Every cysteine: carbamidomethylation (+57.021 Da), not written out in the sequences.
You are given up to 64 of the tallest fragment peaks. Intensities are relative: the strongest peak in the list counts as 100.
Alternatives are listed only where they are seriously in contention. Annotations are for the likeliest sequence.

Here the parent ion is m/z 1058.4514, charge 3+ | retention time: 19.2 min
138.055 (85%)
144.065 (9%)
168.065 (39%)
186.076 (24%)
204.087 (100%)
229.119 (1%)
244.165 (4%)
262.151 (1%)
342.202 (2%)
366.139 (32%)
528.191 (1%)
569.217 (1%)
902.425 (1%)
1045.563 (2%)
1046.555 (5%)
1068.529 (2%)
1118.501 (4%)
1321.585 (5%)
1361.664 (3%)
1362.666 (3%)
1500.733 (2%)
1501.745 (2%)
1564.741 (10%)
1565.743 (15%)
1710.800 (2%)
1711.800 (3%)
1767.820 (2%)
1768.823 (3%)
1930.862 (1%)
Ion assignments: 138.055: oxonium HexNAc fragment; 144.065: oxonium HexNAc fragment; 168.065: oxonium HexNAc-2H2O; 186.076: oxonium HexNAc-H2O; 204.087: oxonium HexNAc; 229.119: b2; 244.165: y2; 342.202: b3; 366.139: oxonium HexHexNAc; 528.191: oxonium Hex2HexNAc; 902.425: b8; 1118.501: b10; 1361.664: Y0; 1362.666: Y0 13C; 1564.741: Y1; 1565.743: Y1 13C; 1710.800: Y1+Fuc; 1711.800: Y1+Fuc 13C; 1767.820: Y2; 1768.823: Y2 13C
Interpretation: VELVAM[+15.9949]N[+1809.6661]ETDPK at M+2
Probability: 90%
Intensity explained: 94%
Bonds covered: 4 of 11
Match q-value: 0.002
From protein: Glutamate receptor ionotropic, NMDA 2B (Grin2b, Q01097)
Measured neutral mass: 3172.332 Da (M+2 peak)

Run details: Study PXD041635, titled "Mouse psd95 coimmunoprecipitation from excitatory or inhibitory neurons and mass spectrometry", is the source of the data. The sample material stems from Mus musculus. Sample conditions: genotype: PSD95-GFP knock-in, Cre in vGAT inhibitory neurons; neuron type: inhibitory; extract: GFP nanobody pull-down of PSD95 complexes. Proteolytic enzyme: trypsin. Precursors were fragmented using HCD; instrument: LTQ.